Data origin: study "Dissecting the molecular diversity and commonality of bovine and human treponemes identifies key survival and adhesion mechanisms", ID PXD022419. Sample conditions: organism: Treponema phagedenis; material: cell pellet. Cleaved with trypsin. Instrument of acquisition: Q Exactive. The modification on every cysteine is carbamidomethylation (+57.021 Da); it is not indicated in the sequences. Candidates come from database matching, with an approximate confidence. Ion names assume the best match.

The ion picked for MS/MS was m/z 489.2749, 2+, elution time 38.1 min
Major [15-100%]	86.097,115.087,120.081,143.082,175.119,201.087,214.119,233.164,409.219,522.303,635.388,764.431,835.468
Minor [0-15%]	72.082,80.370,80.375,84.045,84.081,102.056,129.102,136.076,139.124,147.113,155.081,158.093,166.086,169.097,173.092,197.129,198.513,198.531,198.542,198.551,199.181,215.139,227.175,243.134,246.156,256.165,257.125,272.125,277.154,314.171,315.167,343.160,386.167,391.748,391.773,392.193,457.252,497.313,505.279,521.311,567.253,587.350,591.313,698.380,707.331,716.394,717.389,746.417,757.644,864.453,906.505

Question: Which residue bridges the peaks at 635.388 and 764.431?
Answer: The two peaks differ by 129.043; this matches glutamate (E), residue mass 129.043.

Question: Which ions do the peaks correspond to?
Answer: 635.388 (y5) | 522.303 (y4) | 143.082 (b2) | 835.468 (y7) | 86.097 (imm. L/I) | 764.431 (y6) | 115.087 (a2) | 409.219 (y3) | 201.087 (internal AE) | 175.119 (y1) | 214.119 (b3) | 392.193 (y3-NH3) | 343.160 (b4) | 314.171 (internal AEI) | 173.092 (internal AE-CO) | 746.417 (y6-H2O) | 272.125 (internal AAE) | 246.156 (y2) | 136.076 (imm. Y) | 102.056 (imm. E) | 505.279 (y4-NH3) | 243.134 (internal EI) | 199.181 (internal IL-CO) | 315.167 (a4) | 84.045 (imm. E-H2O) | 906.505 (y8) | 215.139 (internal EI-CO) | 158.093 (y1-NH3) | 227.175 (internal IL) | 277.154 (internal LY)

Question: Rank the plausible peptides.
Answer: AAAEILYAR - confident, 99%

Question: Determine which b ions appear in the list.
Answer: b2, b3 and b4.

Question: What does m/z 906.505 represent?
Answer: The ion at m/z 906.505 is y8, corresponding to the last 8 residues (AAEILYAR), charge 1+.

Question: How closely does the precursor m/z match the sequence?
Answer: The mass error is +1.1 ppm, as the calculated m/z is 489.2744.

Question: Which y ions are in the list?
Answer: y1, y2, y3, y4, y5, y6, y7 and y8.